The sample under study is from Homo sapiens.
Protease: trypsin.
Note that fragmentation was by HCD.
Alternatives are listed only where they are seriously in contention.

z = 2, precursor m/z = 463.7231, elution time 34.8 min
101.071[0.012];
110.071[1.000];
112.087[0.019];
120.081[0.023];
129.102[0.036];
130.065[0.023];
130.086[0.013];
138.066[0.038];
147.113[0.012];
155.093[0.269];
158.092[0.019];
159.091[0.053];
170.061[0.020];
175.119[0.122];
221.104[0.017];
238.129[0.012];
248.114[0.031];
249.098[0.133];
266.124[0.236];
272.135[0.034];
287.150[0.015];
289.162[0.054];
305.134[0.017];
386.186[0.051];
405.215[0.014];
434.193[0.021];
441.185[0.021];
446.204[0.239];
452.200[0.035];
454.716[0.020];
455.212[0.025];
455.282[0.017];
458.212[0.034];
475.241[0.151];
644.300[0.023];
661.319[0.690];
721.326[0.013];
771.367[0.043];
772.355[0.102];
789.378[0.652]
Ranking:
* HQWWNR - firm
PTMs: none | Calculated mass: 925.4307 Da | Explained intensity: 79% | Taxon: Homo sapiens | Neutral mass: 925.432 Da
Ions assigned:
101.071[0.012] = Q immonium;
110.071[1.000] = H immonium;
112.087[0.019] = R-NH3 immonium;
120.081[0.023] = n/a;
129.102[0.036] = n/a;
130.065[0.023] = n/a;
130.086[0.013] = n/a;
138.066[0.038] = n/a;
147.113[0.012] = n/a;
155.093[0.269] = n/a;
158.092[0.019] = y1-NH3;
159.091[0.053] = W immonium;
170.061[0.020] = n/a;
175.119[0.122] = y1;
221.104[0.017] = n/a;
238.129[0.012] = a2;
248.114[0.031] = b2-H2O;
249.098[0.133] = b2-NH3;
266.124[0.236] = b2;
272.135[0.034] = y2-NH3;
287.150[0.015] = n/a;
289.162[0.054] = y2;
305.134[0.017] = n/a;
386.186[0.051] = n/a;
405.215[0.014] = n/a;
434.193[0.021] = b3-H2O;
441.185[0.021] = n/a;
446.204[0.239] = n/a;
452.200[0.035] = b3;
454.716[0.020] = p-H2O 2+;
455.212[0.025] = p-NH3 2+;
455.282[0.017] = n/a;
458.212[0.034] = y3-NH3;
475.241[0.151] = y3;
644.300[0.023] = n/a;
661.319[0.690] = y4;
721.326[0.013] = n/a;
771.367[0.043] = n/a;
772.355[0.102] = y5-NH3;
789.378[0.652] = y5